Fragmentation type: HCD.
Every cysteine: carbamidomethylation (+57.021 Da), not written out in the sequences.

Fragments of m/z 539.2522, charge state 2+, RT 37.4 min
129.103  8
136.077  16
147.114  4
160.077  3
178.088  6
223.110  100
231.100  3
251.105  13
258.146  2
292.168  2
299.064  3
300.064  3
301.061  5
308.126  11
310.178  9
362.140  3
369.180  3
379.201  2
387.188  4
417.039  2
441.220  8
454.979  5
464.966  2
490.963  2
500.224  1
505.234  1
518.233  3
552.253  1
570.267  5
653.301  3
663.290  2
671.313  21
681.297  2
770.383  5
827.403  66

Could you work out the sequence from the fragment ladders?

The 2+ precursor at m/z 539.2522 corresponds to a neutral mass of 1076.490 Da.

y series, C-terminal residue first, counted from water plus a proton (19.018):
y1 147.114: +128.096 = K
y2 310.178: +163.064 = Y
y3 441.220: +131.042 = M
y4 570.267: +129.047 = E
y5 671.313: +101.046 = T
y6 770.383: +99.070 = V
y7 827.403: +57.020 = G
The gap from the last y ion to the whole peptide (MH+) is 250.09, which corresponds to tentatively S + Y, order unknown

Starting from a proton (1.007), the b series reads from the N-terminus:
b2 251.105: +250.098 = tentatively S + Y, order unknown
b3 308.126: +57.021 = G

What the steps support is [250.098 Da]GVTEMYK; they leave the rest open.

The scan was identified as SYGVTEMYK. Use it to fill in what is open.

250.098 Da is SY, whose residues add up to 250.095.
Its calculated mass is 1076.485 Da, and the precursor gives 1076.490.

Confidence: 99%
Peaks accounted for:
ion	m/z
y1	147.114
y2	310.178
y3	441.220
y4	570.267
y5	671.313
y6	770.383
y7	827.403
b2	251.105
b3	308.126
y1-H2O	129.103
y2-H2O	292.168
y4-H2O	552.253
y5-H2O	653.301
a2	223.110
int. TE	231.100
int. GVT	258.146
int. TEM	362.140
int. GVTE	387.188
immonium Y	136.077